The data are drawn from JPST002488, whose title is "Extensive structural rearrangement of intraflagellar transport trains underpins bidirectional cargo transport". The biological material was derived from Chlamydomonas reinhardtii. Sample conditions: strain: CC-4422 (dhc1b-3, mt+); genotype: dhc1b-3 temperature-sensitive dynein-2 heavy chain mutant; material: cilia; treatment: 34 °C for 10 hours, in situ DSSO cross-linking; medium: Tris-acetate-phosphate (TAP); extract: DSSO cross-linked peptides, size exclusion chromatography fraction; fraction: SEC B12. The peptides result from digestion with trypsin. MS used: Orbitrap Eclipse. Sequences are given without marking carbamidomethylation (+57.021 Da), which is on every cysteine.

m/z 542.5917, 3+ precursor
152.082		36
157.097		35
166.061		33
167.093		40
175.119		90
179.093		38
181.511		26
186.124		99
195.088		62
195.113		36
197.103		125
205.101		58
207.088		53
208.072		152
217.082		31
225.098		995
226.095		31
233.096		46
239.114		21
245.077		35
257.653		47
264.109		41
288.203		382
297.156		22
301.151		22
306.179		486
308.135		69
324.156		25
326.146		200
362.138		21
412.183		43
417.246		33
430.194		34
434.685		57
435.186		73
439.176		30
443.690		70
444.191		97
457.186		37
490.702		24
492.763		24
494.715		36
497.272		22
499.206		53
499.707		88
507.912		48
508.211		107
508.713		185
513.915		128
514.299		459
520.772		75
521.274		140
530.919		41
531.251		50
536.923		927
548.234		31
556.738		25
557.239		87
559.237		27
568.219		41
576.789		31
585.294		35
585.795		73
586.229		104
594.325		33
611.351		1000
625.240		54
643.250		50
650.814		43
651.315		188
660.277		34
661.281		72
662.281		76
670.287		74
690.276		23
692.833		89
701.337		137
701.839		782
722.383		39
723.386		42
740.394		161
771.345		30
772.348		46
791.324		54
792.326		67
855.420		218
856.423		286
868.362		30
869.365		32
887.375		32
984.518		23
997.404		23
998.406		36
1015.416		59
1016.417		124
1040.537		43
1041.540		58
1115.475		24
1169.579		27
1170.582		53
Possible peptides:
- SHTMEGKDEPPELR (99%)
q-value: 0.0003
Protein: Kinesin-like protein FLA10 (FLA10, P46869)
Taxon: Chlamydomonas reinhardtii
Neutral mass: 1624.753 Da
Stretches of unproven order: S1-H2
Ions assigned: y1 +R 175.12; y2 +L 288.20; y3 +E 417.25; y4 +P 514.30; y4 2+ 257.65; y5 +P 611.35; y5 2+ 306.18; y6 +E 740.39; y7 +D 855.42; y9 +GK 1040.54; y9 2+ 520.77; y10 +E 1169.58; y10 2+ 585.29; y11 2+ +M 650.81; y12 2+ +T 701.34; b2 +SH 225.10; b3 +T 326.15; b4 +M 457.19; b5 +E 586.23; b6 +G 643.25; b7 +K 771.35; b8 2+ +D 443.69; b9 +E 1015.42; b9 2+ 508.21; b10 2+ +P 556.74; y4-NH3 497.27; y5-NH3 594.33; y6-H2O 722.38; b2-H2O 207.09; b3-H2O 308.14; b4-H2O 439.18; b5-H2O 568.22; b6-H2O 625.24; b8-H2O 868.36; b8-H2O 2+ 434.69; b9-H2O 997.40; b9-H2O 2+ 499.21; a2 197.10; internal-GK 186.12; internal-PP 195.11; internal-TM-CO 205.10; internal-DE-CO 217.08; internal-TM 233.10; internal-HT 239.11; internal-DE 245.08; internal-GKD 301.15; internal-EPP 324.16; internal-TME 362.14; internal-EGKD 430.19; b8-H2O 13C 869.37